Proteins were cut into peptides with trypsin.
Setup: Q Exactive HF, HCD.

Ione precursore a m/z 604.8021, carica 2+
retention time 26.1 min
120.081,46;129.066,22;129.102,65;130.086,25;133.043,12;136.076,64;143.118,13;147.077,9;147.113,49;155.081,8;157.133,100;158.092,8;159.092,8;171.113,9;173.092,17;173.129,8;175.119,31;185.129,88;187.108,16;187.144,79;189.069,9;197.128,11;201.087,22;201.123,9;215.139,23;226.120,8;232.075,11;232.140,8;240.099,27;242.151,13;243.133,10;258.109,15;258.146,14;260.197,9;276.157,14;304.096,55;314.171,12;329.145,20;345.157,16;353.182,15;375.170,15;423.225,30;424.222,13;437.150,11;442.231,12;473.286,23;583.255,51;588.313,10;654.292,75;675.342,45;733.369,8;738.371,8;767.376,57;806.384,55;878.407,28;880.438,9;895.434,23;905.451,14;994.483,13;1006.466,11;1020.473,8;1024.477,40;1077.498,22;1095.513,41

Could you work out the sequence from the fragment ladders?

For precursor m/z 604.8021 and charge 2+: neutral mass 1207.590 Da.

We read the y series from the C-terminus, starting from water plus a proton (19.018):
y1 147.113: +128.095 = K
y2 276.157: +129.044 = E
y3 423.225: +147.068 = F
y4 583.255: +160.030 = C(+57.02)
y5 654.292: +71.037 = A
y6 767.376: +113.084 = L/I
y7 895.434: +128.058 = Q
y8 1024.477: +129.043 = E
y9 1095.513: +71.036 = A
From: last y ion; to: whole peptide (MH+); difference: 113.08 = L/I

The b series is read from the N-terminus and starts from a proton (1.007):
b2 185.129: +184.122 = a gap that fits A + L/I (order open)
b3 314.171: +129.042 = E
b4 442.231: +128.060 = Q

Matched to IAEQLAC[+57.0215]FEK, 1207.591 Da calc. The steps do not tell L from I, so the letters chosen there are not shown by the ladders.

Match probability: 99%
Peak annotations: imm(F) 120.08, y1-18 129.10, y1-17 130.09, imm(C(cam)) 133.04, y1 147.11, a2 157.13, internal-AE-28 173.09, b2 185.13, internal-AE 201.09, internal-AC[+57.0215] 232.08, internal-EQ-18 240.10, internal-QL 242.15, internal-EQ 258.11, y2-18 258.15, y2 276.16, b3 314.17, internal-AEQ 329.15, internal-LAC[+57.0215] 345.16, y3 423.23, b4-18 424.22, internal-C[+57.0215]FE 437.15, b4 442.23, y4 583.26, y5 654.29, y6 767.38, y7-17 878.41, y7 895.43, y8-18 1006.47, y8 1024.48, y9-18 1077.50, y9 1095.51
Another precursor seems to contribute: MGDVMSDLQGR (2+, m/z 604.77): y1 175.12, b2 189.07, y2 232.14, b3 304.10, y4 473.29, y5 588.31, y6 675.34, y7 806.38, y8 905.45, y9 1020.47